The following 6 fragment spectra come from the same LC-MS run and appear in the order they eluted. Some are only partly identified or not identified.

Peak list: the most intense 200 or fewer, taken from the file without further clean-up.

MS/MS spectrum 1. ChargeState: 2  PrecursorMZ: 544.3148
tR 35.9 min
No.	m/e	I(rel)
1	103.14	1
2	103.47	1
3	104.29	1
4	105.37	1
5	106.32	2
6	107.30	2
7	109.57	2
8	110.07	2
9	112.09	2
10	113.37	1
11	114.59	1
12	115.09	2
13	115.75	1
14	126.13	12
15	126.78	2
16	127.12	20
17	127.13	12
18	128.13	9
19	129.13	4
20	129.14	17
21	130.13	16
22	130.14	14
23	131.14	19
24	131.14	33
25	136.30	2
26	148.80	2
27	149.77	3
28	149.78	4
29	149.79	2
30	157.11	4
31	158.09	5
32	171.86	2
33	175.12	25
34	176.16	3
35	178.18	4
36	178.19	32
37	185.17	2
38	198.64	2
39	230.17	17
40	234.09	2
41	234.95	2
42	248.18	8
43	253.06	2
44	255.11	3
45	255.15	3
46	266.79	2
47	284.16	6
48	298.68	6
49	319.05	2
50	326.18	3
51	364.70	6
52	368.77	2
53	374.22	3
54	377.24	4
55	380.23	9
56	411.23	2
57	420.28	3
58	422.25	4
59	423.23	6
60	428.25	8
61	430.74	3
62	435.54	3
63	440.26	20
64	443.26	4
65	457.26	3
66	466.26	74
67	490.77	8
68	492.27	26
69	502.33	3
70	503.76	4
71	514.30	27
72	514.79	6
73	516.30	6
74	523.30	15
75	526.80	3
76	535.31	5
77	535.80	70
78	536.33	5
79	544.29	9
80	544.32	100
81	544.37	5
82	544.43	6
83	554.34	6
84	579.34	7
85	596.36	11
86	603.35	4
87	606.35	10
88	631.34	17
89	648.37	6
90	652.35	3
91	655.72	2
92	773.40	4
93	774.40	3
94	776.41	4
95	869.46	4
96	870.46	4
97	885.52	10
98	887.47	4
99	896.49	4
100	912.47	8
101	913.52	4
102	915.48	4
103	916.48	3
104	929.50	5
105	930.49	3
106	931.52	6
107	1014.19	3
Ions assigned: none
Call: unassigned

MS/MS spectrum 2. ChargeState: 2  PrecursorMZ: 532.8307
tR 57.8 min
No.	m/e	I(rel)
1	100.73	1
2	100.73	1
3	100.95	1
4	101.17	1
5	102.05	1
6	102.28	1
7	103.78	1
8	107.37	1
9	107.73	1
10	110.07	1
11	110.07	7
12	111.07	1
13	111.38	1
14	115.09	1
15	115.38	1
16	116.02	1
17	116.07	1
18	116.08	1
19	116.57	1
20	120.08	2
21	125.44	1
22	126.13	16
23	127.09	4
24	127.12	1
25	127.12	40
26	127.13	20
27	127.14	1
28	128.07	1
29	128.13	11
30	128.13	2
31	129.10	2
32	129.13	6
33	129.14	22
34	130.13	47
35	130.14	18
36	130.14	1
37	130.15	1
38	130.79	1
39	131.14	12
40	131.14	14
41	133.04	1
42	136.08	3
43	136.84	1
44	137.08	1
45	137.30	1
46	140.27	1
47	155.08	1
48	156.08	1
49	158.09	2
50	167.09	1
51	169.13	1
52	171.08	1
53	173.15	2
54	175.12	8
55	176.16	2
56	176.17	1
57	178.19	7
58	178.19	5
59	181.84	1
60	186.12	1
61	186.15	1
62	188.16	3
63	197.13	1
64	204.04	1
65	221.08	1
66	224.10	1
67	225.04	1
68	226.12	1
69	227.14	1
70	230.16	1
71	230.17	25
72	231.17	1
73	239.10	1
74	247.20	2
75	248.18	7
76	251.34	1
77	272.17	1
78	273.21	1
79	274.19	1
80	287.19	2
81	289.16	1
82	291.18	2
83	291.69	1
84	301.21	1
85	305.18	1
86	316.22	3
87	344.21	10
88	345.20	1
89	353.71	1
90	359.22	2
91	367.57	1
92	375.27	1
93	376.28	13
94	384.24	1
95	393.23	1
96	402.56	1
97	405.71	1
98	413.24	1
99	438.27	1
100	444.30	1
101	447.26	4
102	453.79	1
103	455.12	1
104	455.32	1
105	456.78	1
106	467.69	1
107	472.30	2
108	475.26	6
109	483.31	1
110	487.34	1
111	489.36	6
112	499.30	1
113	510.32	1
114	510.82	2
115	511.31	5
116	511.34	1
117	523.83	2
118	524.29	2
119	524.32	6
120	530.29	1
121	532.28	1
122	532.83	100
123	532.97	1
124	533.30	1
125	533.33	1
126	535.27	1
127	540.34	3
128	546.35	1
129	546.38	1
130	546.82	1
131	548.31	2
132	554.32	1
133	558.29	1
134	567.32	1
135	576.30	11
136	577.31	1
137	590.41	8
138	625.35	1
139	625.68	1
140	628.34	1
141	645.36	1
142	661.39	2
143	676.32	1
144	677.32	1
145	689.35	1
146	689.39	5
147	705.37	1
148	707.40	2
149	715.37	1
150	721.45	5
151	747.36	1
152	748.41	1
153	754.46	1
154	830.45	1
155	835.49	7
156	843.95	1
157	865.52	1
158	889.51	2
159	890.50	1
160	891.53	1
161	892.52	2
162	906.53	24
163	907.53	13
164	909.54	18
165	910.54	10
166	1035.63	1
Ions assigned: none
Call: no reliable match

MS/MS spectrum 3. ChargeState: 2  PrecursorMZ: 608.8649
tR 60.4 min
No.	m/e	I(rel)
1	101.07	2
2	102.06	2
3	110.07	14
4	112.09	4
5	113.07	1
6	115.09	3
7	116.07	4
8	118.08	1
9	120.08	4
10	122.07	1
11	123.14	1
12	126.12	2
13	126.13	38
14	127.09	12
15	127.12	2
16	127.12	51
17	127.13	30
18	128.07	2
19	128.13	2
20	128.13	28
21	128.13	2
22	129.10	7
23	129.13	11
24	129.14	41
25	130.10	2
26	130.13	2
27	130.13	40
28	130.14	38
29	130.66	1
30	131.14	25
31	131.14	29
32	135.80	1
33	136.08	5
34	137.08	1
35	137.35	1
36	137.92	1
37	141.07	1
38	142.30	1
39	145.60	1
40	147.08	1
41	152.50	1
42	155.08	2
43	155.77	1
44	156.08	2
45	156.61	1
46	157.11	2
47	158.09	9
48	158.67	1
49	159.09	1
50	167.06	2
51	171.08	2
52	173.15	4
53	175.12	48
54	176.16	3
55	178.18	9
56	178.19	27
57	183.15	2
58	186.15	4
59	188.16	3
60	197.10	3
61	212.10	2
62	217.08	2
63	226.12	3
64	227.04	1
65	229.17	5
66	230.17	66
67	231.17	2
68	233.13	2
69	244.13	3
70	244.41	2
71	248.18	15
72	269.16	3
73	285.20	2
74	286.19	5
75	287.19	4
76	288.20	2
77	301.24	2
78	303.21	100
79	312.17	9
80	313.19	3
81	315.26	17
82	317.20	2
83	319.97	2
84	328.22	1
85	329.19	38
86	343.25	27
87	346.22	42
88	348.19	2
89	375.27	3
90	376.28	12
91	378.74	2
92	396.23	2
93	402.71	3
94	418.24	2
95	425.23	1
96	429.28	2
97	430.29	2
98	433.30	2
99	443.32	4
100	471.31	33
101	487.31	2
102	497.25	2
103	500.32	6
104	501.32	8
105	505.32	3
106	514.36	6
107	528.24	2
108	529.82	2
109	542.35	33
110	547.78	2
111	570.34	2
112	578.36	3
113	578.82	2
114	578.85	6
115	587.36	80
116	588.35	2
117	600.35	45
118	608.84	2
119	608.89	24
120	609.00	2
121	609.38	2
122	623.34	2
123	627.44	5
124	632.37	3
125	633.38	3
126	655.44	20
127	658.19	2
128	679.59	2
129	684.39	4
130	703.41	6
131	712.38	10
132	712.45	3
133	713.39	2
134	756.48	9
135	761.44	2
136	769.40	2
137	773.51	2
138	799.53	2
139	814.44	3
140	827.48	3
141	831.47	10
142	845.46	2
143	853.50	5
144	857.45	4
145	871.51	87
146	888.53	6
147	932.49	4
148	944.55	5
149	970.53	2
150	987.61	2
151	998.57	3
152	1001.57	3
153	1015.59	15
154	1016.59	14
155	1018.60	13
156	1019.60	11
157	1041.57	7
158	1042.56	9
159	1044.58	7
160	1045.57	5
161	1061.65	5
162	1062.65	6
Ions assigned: none
Call: unidentified

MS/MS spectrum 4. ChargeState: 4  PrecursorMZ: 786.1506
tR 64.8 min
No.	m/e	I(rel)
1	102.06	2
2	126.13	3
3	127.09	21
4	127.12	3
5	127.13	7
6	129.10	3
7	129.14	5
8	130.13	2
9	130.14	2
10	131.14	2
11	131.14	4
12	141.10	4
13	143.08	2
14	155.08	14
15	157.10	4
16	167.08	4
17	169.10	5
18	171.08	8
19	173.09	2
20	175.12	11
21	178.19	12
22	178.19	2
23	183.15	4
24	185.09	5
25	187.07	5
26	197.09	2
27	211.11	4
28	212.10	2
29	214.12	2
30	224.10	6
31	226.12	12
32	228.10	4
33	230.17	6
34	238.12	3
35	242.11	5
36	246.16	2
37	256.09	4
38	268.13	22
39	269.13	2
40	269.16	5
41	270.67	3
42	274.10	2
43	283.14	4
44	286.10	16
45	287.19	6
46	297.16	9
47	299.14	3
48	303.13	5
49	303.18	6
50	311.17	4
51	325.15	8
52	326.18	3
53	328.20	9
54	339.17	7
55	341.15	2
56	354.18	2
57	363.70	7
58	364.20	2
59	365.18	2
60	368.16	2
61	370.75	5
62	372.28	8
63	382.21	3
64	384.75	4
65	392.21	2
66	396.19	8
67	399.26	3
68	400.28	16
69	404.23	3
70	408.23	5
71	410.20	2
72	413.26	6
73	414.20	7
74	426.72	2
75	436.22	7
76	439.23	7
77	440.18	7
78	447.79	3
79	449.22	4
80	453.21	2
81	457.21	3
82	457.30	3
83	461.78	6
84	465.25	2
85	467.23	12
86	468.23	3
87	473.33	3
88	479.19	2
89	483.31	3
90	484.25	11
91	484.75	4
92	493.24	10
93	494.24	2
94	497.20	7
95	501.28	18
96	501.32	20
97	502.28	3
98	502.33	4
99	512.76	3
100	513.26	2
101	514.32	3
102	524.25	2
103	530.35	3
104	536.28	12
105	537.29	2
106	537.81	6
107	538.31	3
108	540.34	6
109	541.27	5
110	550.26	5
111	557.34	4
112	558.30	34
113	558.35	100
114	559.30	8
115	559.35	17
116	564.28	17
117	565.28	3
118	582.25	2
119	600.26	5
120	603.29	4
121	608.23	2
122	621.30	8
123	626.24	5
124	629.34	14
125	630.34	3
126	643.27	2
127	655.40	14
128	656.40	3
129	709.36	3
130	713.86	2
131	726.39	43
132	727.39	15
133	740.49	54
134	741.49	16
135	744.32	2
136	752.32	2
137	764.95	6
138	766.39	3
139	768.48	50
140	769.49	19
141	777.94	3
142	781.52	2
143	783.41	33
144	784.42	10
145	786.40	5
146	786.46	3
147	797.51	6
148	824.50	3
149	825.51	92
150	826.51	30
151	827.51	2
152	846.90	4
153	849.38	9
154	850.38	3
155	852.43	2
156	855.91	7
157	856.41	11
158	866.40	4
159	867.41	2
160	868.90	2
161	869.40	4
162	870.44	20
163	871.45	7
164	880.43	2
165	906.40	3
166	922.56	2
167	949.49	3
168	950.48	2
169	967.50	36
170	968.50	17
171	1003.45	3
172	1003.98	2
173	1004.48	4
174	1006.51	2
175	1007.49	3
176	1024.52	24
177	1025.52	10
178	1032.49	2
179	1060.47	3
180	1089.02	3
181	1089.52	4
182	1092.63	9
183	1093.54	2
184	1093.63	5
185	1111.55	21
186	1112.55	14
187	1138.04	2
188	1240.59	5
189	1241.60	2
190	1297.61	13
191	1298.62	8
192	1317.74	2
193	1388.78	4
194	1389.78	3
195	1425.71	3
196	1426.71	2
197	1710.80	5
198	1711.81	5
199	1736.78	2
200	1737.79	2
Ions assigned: none
Call: no confident match

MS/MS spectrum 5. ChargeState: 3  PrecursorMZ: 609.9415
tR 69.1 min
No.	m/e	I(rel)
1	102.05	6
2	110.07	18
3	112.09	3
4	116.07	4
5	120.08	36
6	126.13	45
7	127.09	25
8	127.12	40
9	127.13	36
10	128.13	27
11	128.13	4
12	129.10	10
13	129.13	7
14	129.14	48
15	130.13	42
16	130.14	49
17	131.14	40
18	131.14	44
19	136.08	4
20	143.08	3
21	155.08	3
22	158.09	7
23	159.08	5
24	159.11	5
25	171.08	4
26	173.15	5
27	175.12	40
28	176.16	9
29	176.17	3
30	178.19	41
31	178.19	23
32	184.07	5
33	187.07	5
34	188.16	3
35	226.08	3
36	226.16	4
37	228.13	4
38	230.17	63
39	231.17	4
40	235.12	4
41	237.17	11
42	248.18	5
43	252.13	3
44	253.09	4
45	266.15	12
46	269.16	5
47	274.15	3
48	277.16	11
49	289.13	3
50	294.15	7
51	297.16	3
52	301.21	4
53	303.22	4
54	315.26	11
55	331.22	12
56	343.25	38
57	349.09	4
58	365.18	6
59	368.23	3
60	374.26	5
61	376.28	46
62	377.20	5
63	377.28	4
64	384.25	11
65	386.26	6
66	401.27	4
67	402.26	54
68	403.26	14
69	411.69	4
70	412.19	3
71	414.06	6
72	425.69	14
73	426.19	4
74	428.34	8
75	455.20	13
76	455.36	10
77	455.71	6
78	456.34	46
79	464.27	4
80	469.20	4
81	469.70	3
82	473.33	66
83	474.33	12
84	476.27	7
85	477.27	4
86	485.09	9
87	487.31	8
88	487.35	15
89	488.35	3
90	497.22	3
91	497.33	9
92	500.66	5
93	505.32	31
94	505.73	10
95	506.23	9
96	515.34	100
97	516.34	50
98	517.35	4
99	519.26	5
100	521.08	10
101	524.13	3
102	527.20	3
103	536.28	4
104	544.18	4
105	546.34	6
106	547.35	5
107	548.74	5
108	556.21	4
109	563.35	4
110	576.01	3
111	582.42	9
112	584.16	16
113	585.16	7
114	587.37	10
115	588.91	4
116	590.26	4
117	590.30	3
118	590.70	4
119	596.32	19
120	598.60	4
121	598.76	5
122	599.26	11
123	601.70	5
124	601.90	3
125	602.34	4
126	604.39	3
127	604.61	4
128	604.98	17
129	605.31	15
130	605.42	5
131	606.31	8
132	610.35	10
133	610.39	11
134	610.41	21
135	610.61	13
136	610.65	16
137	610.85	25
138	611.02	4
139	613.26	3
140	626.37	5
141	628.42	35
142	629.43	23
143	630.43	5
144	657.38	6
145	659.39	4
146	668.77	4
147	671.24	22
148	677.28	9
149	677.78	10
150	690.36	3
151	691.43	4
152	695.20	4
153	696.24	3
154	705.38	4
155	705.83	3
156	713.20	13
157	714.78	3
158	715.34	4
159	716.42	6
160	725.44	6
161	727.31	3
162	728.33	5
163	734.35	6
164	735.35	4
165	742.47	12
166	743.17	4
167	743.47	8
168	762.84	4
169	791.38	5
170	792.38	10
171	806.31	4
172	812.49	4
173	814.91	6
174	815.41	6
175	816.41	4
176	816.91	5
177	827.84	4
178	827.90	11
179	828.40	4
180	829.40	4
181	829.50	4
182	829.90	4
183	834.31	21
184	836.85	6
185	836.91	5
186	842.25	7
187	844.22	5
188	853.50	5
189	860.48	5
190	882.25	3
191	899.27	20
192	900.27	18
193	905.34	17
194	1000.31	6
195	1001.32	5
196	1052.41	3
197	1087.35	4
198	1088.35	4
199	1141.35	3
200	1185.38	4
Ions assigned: none
Call: no confident match

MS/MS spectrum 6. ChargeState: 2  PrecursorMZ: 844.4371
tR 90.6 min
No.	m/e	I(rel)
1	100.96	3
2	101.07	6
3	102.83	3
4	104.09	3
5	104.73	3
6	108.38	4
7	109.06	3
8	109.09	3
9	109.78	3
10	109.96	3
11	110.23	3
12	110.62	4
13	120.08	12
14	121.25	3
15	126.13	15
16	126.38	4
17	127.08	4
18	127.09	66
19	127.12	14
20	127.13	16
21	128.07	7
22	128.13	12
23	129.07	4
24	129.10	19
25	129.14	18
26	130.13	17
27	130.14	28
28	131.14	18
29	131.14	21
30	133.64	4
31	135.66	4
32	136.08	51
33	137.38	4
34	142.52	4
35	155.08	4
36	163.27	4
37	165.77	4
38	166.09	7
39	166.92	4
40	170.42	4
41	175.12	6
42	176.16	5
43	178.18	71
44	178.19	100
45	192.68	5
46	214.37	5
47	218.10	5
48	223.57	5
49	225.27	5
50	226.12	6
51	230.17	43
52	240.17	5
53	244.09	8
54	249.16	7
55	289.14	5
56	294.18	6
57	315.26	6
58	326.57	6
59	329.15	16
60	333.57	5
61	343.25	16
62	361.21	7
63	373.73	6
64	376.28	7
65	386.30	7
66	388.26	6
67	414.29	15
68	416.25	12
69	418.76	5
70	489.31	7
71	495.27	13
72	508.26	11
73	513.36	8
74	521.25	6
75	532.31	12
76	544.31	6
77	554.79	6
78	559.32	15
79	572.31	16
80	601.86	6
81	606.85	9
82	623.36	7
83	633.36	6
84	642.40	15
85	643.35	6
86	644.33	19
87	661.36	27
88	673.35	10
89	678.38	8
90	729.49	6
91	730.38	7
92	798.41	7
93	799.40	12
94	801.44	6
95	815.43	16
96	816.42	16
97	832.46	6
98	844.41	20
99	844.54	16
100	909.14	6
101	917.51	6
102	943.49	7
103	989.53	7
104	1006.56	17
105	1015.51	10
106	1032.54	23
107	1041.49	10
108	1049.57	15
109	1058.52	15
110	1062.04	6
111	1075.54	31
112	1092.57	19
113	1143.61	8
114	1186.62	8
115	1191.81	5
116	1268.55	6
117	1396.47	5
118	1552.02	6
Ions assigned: none
Call: no confident match

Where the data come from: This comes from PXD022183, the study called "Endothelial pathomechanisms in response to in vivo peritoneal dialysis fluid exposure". Species sampled: Homo sapiens. Peptides were generated by digestion with trypsin. Measured on Q Exactive (HCD).